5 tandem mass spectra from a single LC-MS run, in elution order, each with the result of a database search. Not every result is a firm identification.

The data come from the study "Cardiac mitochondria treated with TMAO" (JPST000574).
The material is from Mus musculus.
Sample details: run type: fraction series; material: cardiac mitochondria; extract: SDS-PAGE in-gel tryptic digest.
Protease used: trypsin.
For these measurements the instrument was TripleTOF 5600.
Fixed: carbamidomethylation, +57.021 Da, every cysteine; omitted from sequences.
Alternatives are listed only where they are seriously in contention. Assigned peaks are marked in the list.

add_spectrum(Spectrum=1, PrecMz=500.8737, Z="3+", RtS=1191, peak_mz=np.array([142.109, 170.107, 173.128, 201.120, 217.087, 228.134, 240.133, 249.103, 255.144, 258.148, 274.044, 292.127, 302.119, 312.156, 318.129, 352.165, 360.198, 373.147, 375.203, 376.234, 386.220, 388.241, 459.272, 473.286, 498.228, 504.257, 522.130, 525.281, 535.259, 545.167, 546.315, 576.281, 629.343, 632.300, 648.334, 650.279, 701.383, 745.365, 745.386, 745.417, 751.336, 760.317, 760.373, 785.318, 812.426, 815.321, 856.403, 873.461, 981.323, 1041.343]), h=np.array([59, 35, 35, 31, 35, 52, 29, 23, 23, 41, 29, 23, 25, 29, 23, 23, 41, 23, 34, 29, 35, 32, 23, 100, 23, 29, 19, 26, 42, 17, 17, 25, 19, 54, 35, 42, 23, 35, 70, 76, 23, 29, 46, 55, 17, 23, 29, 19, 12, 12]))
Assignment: unassigned

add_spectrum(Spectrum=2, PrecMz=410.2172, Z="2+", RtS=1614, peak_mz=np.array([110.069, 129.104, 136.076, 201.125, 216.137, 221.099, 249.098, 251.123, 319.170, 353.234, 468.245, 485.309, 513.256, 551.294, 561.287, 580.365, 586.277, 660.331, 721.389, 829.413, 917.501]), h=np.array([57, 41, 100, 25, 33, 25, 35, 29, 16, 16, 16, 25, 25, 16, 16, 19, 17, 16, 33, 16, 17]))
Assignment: none found

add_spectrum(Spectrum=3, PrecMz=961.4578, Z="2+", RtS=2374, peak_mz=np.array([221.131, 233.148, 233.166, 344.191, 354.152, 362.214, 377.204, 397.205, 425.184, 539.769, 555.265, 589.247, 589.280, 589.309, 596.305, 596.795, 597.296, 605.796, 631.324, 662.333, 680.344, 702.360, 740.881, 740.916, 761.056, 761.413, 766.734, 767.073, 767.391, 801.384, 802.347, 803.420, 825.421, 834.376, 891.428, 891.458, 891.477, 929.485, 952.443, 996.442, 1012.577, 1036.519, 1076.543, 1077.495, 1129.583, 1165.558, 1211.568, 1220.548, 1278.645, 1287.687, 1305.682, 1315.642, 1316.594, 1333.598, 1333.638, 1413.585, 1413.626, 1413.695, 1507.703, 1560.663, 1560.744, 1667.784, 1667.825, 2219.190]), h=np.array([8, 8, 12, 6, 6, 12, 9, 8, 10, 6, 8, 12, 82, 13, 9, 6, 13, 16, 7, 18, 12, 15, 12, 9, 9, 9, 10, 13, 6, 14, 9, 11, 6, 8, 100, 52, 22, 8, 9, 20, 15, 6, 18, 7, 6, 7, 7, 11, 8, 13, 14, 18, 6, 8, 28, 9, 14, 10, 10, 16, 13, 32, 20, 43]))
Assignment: unassigned

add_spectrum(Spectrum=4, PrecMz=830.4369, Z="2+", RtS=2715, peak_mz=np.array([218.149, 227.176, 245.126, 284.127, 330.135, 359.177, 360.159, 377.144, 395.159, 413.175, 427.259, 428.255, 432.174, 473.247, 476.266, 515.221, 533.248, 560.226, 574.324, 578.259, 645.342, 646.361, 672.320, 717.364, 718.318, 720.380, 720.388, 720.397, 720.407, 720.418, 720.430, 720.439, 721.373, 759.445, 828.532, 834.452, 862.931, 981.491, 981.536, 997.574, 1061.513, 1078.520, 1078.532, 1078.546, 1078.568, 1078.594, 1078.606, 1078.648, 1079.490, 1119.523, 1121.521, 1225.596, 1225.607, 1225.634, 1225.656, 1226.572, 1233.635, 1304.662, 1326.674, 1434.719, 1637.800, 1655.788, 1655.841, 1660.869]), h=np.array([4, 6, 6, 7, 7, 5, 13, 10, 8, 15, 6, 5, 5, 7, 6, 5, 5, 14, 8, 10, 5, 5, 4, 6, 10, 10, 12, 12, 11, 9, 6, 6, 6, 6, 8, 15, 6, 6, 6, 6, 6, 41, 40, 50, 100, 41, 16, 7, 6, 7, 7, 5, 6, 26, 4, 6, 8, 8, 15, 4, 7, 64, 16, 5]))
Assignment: unidentified

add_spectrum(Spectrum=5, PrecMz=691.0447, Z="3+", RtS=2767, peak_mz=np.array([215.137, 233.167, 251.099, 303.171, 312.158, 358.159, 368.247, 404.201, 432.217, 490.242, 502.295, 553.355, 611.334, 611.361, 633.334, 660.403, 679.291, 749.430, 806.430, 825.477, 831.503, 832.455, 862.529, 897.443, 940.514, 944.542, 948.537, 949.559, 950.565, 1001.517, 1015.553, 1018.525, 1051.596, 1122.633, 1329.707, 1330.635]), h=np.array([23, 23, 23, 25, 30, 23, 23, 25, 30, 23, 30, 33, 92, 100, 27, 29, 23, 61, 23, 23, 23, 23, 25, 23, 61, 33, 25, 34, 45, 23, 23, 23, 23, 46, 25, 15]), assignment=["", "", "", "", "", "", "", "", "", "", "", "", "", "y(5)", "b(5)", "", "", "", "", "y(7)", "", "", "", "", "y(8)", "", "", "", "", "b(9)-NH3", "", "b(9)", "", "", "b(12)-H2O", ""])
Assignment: VLFICTANVIDTIPEPLR
Certainty: moderate